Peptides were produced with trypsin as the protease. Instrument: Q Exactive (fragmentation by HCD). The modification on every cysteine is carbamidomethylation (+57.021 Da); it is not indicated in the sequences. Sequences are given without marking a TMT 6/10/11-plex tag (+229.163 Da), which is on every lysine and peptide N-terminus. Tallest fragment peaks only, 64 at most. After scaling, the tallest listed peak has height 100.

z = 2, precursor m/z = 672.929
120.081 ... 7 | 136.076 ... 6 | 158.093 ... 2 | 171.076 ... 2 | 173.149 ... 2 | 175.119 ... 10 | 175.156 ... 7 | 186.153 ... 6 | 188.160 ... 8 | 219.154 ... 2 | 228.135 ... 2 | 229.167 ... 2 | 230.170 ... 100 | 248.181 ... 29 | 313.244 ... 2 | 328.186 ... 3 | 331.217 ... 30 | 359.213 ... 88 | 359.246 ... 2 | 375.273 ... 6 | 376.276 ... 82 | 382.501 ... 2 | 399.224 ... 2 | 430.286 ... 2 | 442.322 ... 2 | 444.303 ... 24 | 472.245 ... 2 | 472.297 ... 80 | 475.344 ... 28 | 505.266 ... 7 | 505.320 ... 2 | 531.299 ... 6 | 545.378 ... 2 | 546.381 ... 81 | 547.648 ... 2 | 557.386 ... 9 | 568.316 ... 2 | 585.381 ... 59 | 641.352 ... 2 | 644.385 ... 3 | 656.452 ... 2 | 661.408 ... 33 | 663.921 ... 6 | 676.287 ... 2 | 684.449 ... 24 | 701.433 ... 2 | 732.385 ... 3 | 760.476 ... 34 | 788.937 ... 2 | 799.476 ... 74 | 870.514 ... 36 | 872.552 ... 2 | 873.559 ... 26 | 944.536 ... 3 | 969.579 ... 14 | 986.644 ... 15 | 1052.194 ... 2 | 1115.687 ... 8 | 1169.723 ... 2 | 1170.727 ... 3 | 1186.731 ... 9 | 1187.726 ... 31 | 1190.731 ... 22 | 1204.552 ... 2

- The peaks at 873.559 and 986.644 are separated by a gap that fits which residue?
  Gap of 113.085 observed, consistent with residue mass 113.084 for leucine or isoleucine (L/I).

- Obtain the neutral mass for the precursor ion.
  1343.843 Da; that is (m/z − 1.00728) times 2.

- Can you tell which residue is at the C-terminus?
  Lysine, K.

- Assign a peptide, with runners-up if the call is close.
  EIIVDAVK, 0.99

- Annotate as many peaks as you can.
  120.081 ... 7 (n/a) | 136.076 ... 6 (n/a) | 158.093 ... 2 (n/a) | 171.076 ... 2 (n/a) | 173.149 ... 2 (n/a) | 175.119 ... 10 (n/a) | 175.156 ... 7 (n/a) | 186.153 ... 6 (n/a) | 188.160 ... 8 (n/a) | 219.154 ... 2 (n/a) | 228.135 ... 2 (n/a) | 229.167 ... 2 (n/a) | 230.170 ... 100 (tag ion) | 248.181 ... 29 (n/a) | 313.244 ... 2 (n/a) | 328.186 ... 3 (internal-IVD) | 331.217 ... 30 (a1) | 359.213 ... 88 (b1) | 359.246 ... 2 (y1-NH3) | 375.273 ... 6 (n/a) | 376.276 ... 82 (y1) | 382.501 ... 2 (n/a) | 399.224 ... 2 (internal-IVDA) | 430.286 ... 2 (n/a) | 442.322 ... 2 (n/a) | 444.303 ... 24 (a2) | 472.245 ... 2 (n/a) | 472.297 ... 80 (b2) | 475.344 ... 28 (y2) | 505.266 ... 7 (n/a) | 505.320 ... 2 (n/a) | 531.299 ... 6 (n/a) | 545.378 ... 2 (n/a) | 546.381 ... 81 (y3) | 547.648 ... 2 (n/a) | 557.386 ... 9 (a3) | 568.316 ... 2 (n/a) | 585.381 ... 59 (b3) | 641.352 ... 2 (n/a) | 644.385 ... 3 (y4-NH3) | 656.452 ... 2 (a4) | 661.408 ... 33 (y4) | 663.921 ... 6 (prec-H2O^2+) | 676.287 ... 2 (n/a) | 684.449 ... 24 (b4) | 701.433 ... 2 (n/a) | 732.385 ... 3 (n/a) | 760.476 ... 34 (y5) | 788.937 ... 2 (n/a) | 799.476 ... 74 (b5) | 870.514 ... 36 (b6) | 872.552 ... 2 (n/a) | 873.559 ... 26 (y6) | 944.536 ... 3 (n/a) | 969.579 ... 14 (b7) | 986.644 ... 15 (y7) | 1052.194 ... 2 (n/a) | 1115.687 ... 8 (n/a) | 1169.723 ... 2 (n/a) | 1170.727 ... 3 (n/a) | 1186.731 ... 9 (n/a) | 1187.726 ... 31 (n/a) | 1190.731 ... 22 (n/a) | 1204.552 ... 2 (n/a)

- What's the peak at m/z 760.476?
  Ion: y5. m/z: 760.476. Corresponds to the last 5 residues (VDAVK), charge 1+.

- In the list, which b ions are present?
  b1, b2, b3, b4, b5, b6 and b7.